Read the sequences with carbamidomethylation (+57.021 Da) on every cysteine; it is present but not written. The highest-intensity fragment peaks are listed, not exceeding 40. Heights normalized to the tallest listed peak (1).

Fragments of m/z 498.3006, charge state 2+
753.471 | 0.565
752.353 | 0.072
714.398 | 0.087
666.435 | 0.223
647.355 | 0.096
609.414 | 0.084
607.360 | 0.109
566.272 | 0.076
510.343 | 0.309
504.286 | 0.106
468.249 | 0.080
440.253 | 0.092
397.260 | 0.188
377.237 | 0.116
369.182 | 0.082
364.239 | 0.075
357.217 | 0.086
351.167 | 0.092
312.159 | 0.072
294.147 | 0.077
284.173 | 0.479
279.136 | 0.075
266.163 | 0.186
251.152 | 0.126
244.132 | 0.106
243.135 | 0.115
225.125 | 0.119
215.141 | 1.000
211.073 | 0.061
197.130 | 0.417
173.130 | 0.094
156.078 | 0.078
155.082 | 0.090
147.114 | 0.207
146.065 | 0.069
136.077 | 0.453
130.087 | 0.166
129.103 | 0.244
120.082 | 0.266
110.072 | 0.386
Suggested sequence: ELSGVLLHK (prob. 99%)
Intensity explained: 68% | Order not shown by the fragments: E1-L2
Annotation: 110.072 imm. H | 129.103 y1-H2O+ | 130.087 y1-NH3+ | 147.114 y1+ | 215.141 a2+ | 225.125 b2-H2O+ | 243.135 b2+ | 244.132 int SGV | 251.152 int LH | 266.163 y2-H2O+ | 284.173 y2+ | 312.159 b3-H2O+ | 357.217 int LSGV | 364.239 int LLH | 369.182 b4-H2O+ | 377.237 y7++ | 397.260 y3+ | 468.249 b5-H2O+ | 510.343 y4+ | 609.414 y5+ | 666.435 y6+ | 753.471 y7+

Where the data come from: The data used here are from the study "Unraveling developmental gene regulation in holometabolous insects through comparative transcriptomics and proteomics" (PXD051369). Sample from Bombyx mori. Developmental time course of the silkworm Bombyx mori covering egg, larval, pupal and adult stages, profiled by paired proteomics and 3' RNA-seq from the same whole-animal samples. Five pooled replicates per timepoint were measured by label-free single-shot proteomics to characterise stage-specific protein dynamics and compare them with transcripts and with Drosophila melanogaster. Experimental condition: material: whole animal; time: egg, freshly laid (white); stage: egg. Cleaved with trypsin. The mass spectrometer used was Orbitrap Exploris 480, with HCD as the fragmentation method.